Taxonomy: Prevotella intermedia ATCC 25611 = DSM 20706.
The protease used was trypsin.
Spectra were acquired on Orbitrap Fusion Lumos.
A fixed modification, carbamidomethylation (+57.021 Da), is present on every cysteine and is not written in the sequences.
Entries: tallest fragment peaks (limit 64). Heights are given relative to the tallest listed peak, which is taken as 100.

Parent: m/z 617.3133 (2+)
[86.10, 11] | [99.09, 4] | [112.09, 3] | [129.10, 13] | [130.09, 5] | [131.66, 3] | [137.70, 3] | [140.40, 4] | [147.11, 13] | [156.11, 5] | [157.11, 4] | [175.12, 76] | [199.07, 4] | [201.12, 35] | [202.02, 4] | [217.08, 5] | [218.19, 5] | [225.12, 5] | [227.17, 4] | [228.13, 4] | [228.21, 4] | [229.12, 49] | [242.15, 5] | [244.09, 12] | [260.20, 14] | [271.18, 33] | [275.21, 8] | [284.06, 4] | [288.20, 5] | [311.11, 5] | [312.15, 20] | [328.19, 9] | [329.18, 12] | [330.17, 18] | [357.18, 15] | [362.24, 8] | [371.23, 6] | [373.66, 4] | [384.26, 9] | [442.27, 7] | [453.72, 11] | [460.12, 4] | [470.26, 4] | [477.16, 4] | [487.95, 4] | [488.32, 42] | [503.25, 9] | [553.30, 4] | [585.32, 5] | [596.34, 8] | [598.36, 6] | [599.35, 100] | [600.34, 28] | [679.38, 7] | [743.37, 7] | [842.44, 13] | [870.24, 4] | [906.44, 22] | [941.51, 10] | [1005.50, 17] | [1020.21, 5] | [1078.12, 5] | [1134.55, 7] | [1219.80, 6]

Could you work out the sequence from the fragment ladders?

Neutral mass 1232.612 Da (precursor m/z 617.3133, 2+).

Reading the y ions from the C-terminus, with water plus a proton (19.018) as the start:
y1 147.11: +128.09 = K
y2 275.21: +128.10 = K
y3 362.24: +87.03 = S
y5 596.34: +234.10 = a gap, perhaps A + Y, or F + S, or H + P
y6 743.37: +147.03 = M(+15.99)
y7 906.44: +163.07 = Y
y8 1005.50: +99.06 = V
y9 1134.55: +129.05 = E
End of the y ladder to MH+: 99.07 = V

b-ion ladder, read starting at the N-terminus, from a single proton (1.007):
b2 229.12: +228.11 = a gap, perhaps D + L/I, or E + V, or M + P
b3 328.19: +99.07 = V

These singly charged ions give only part of the sequence: VEVYM[Oxidation](234.10 Da)SKK.

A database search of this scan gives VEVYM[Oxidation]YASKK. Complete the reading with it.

Gap 234.10 -> YA (234.100)
Total: 1232.611 Da calculated, 1232.612 Da from the precursor.

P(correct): 99%
Peak assignments:
y1	147.11
y2	275.21
y3	362.24
y5	596.34
y6	743.37
y7	906.44
y7++	453.72
y8	1005.50
y8++	503.25
y9	1134.55
b2	229.12
b3	328.19
y1-H2O	129.10
y1-NH3	130.09
y6-CH4SO	679.38
y7-CH4SO	842.44
y8-CH4SO	941.51
a2	201.12